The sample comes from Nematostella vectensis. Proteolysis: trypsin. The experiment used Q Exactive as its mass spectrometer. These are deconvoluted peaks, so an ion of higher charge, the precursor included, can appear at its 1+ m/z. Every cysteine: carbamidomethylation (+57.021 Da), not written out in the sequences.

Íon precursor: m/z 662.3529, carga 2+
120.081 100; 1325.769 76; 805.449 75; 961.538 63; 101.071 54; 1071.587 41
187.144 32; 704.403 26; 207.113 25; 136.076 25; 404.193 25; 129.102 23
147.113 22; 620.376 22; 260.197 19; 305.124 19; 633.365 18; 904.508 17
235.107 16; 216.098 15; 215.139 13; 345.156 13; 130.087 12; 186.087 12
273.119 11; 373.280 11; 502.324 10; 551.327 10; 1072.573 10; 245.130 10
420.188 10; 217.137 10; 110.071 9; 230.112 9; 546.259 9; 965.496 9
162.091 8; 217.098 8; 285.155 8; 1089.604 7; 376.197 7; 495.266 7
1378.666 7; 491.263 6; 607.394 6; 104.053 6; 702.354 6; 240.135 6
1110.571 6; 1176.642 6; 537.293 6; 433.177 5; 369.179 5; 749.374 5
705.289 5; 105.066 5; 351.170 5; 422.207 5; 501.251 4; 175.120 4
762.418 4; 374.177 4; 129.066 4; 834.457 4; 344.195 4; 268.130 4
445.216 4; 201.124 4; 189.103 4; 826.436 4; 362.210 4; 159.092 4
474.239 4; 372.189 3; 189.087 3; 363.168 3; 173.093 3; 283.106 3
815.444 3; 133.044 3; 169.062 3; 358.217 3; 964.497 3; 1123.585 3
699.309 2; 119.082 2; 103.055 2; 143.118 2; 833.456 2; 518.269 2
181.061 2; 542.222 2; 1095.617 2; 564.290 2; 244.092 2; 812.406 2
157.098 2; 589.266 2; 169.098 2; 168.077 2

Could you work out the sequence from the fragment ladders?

The precursor at m/z 662.3529, charge 2+, has a neutral mass of 1322.691 Da.

y series read C-terminus first; origin at water plus a proton (19.018):
y1 147.113: +128.095 = K
y2 260.197: +113.084 = L/I
y3 373.280: +113.083 = L/I
y4 502.324: +129.044 = E
y5 633.365: +131.041 = M
y6 704.403: +71.038 = A
y7 805.449: +101.046 = T
y8 904.508: +99.059 = V
y9 961.538: +57.030 = G
y10 1089.604: +128.066 = Q
Between the last y ion and the whole peptide (MH+): 234.09 = a gap that may be A + Y, or F + S, or H + P (this step gives no order)

b-ion ladder, read starting at the N-terminus, from a single proton (1.007):
b2 235.107: +234.100 = a gap that may be A + Y, or F + S, or H + P (this step gives no order)
b3 363.168: +128.061 = Q
b4 420.188: +57.020 = G

Partial sequence: [gap 234.100]QGVTAMELLK. Each L may be isoleucine.

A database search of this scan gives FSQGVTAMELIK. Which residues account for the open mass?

FS weighs 234.100, for the gap of 234.100.
The peptide's calculated mass is 1322.690 Da.

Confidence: near certain
Interpreted peaks: 147.113 is y1, 260.197 is y2, 373.280 is y3, 502.324 is y4, 633.365 is y5, 704.403 is y6, 805.449 is y7, 904.508 is y8, 961.538 is y9, 1089.604 is y10, 235.107 is b2, 363.168 is b3, 420.188 is b4, 129.102 is y1-H2O, 130.087 is y1-NH3, 344.195 is y6-NH3++, 1071.587 is y10-H2O, 1072.573 is y10-NH3, 217.098 is b2-H2O, 345.156 is b3-H2O, 501.251 is b5-H2O, 207.113 is a2, 157.098 is int(GV), 173.093 is int(TA), 186.087 is int(QG), 201.124 is int(VT), 216.098 is int(SQ), 273.119 is int(SQG), 285.155 is int(QGV), 372.189 is int(SQGV), 374.177 is int(MEL), 433.177 is int(TAME), 101.071 is imm(Q), 104.053 is imm(M), 120.081 is imm(F)